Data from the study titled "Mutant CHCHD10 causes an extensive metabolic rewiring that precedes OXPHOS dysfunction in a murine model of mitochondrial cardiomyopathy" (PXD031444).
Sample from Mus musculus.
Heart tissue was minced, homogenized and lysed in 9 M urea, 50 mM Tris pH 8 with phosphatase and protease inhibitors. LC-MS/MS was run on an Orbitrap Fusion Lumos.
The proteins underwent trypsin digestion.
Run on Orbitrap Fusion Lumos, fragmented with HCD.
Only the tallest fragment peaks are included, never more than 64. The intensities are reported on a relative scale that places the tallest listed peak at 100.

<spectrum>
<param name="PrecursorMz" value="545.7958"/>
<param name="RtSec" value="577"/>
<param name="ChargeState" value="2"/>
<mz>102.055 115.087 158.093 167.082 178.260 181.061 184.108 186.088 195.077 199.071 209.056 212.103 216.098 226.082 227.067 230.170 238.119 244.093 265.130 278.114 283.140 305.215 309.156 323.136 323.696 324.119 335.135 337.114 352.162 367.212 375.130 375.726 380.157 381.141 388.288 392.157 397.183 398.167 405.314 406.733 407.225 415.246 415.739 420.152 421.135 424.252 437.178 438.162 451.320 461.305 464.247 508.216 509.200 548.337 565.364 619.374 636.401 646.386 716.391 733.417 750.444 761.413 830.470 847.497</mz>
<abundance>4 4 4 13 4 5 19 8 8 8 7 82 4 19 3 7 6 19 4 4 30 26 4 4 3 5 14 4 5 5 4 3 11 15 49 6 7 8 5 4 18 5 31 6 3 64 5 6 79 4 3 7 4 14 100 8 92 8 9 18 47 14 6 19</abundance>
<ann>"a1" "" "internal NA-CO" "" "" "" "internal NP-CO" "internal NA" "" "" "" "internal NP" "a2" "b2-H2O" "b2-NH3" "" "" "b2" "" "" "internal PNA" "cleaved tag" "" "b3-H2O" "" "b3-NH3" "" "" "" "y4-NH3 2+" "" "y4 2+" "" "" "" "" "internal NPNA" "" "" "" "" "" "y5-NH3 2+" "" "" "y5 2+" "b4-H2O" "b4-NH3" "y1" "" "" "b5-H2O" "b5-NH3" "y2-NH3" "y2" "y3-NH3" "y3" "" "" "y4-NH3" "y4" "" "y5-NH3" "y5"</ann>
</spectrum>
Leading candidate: ENPNANK(+304.21)
How sure: secure, 99%
Precursor mass error: +2.9 ppm | Matched intensity: 73% | Backbone bonds with an ion: 5 of 6 | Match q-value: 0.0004 | Species: Mus musculus